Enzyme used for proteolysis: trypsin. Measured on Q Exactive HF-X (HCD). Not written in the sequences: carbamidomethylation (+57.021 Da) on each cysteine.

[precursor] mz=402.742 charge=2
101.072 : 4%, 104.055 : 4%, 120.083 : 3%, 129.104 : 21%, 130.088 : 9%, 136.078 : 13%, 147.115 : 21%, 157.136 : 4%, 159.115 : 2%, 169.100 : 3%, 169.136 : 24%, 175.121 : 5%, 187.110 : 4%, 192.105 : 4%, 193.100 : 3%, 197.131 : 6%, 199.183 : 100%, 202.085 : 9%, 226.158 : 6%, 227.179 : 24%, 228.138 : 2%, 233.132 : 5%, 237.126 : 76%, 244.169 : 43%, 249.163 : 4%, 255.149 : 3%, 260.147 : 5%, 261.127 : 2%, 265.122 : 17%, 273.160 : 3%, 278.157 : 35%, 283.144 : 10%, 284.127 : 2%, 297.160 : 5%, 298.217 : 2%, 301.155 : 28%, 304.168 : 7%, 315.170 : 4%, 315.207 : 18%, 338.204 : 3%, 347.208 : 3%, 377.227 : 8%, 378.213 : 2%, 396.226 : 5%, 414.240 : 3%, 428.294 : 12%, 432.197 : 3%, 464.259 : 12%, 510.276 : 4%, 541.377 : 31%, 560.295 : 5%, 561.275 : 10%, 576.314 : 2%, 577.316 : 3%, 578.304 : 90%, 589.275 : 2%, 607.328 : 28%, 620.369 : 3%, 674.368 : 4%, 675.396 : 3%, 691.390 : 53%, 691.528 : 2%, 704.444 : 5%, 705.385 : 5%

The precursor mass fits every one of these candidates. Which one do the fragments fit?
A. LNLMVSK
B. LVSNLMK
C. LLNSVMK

The answer is LLNSVMK, option C. Matched b and y ions: 4 for A, 4 for B and 7 for C.

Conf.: 0.99
Ions assigned: 147.115: y1 +K; 278.157: y2 +M; 377.227: y3 +V; 464.259: y4 +S; 578.304: y5 +N; 691.390: y6 +L; 227.179: b2 +LL; 129.104: y1-H2O; 130.088: y1-NH3; 260.147: y2-H2O; 261.127: y2-NH3; 560.295: y5-H2O; 561.275: y5-NH3; 674.368: y6-NH3; 199.183: a2; 159.115: int. SV-CO; 169.100: int. SV-H2O; 187.110: int. SV; 202.085: int. NS; 228.138: int. LN; 283.144: int. NSV-H2O; 297.160: int. LNS-H2O; 301.155: int. NSV; 315.170: int. LNS; 414.240: int. LNSV; 432.197: int. NSVM; 104.055: Imm-M
Another precursor seems to contribute: TYIIAPK, charge 2, m/z 403.25; its peaks: 244.169: y2; 265.122: b2; 315.207: y3; 428.294: y4; 541.377: y5; 704.444: y6